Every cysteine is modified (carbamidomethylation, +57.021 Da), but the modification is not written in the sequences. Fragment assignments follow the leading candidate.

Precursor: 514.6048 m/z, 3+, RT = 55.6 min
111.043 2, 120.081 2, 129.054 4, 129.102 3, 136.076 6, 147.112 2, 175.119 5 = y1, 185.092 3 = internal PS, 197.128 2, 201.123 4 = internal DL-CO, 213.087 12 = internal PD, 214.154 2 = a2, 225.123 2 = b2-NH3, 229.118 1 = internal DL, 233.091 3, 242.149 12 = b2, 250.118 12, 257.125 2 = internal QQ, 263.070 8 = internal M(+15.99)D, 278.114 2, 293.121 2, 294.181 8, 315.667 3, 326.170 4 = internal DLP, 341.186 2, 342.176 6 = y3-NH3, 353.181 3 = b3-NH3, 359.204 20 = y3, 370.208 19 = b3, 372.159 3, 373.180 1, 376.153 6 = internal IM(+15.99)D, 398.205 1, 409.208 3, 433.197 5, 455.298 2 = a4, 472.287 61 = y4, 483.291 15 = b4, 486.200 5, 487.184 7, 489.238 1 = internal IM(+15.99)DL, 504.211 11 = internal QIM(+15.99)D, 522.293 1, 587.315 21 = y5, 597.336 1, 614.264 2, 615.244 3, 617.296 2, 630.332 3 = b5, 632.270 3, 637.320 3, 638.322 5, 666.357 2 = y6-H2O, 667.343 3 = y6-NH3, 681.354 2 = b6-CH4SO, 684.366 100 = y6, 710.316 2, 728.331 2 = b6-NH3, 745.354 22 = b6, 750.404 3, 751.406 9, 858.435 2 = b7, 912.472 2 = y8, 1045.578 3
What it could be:
#1 IQQIM(+15.99)DLPDLPSR, probability 99%
Mods: oxidation on M5 | Formula: C66H112N18O22S | Calculated monoisotopic mass: 1540.7919 Da | Mass error: +0.4 ppm | Backbone bonds with an ion: 10 of 12 | Source protein: MIF4G domain-containing protein (SMACR_02142, A0A8S8ZRA9) | Residues: 1222-1234 | Observed mass: 1540.793 Da | Residues the ladder does not order: I1-Q2, P11-S12
Probable co-eluting peptide: NYLDIDFK/2 at m/z 514.26, with y1 147.112, b2 278.114, y2 294.181, y3 409.208, y4 522.293, y5 637.320, y6 750.404

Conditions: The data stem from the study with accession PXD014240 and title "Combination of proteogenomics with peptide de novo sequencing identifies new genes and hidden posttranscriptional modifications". Taxonomy: Sordaria macrospora. Sample details: strain: R19027 (wild type); genotype: wild type; genome: PRJNA391581; material: mycelium; time: 7 days; medium: BMM liquid medium; method: trypsin digestion, pH 8. Digestion of the proteins employed trypsin.